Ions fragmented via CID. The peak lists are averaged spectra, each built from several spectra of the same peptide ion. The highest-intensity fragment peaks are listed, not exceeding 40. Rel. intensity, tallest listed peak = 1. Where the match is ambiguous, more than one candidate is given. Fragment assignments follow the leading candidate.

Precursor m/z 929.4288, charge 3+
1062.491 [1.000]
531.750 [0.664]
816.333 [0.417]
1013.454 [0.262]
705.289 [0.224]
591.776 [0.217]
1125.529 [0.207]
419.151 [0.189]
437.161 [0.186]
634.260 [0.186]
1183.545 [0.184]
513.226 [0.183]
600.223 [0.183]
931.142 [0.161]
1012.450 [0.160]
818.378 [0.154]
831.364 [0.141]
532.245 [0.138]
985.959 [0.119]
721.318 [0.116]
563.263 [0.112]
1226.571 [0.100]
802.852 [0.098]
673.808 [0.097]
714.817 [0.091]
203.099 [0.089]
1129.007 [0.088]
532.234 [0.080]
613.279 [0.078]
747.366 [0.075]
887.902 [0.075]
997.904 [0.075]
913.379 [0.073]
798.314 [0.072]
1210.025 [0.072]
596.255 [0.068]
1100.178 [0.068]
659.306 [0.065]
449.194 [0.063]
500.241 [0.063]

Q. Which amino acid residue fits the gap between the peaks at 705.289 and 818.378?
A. Spacing 113.089 -> leucine or isoleucine (L/I), residue mass 113.084.

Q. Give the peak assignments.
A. y6 634.26, y7 +A 705.29, y8 +L 818.38, y10 +PF 1062.49, y10++ 531.75, y11++ +Y 613.28, y13++ +TD 721.32, y14++ +Y 802.85, y15++ +G 831.36, y16++ +I 887.90, y18++ +PV 985.96, b2 +TT 203.10, b4 +FY 513.23, b7 +TSD 816.33, b8 +P 913.38, b9 +V 1012.45, b10 +I 1125.53, y21-NH3++ 1129.01, y22-H2O++ 1210.03, b5-H2O 596.26, b7-H2O 798.31, internal-GYTD 437.16, y10++ M+1 532.25

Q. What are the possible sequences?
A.
#1 TTFYTSDPVIGYTDYPFLADADADK: 0.99

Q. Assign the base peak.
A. Ion y10 is the peak at m/z 1062.491: the last 10 residues (PFLADADADK), charge 1+.

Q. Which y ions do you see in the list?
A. y6, y7, y8, y10, y11, y13, y14, y15, y16 and y18.

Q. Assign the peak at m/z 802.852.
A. Assignment for m/z 802.852: y14++, i.e. the last 14 residues (YTDYPFLADADADK), charge 2+.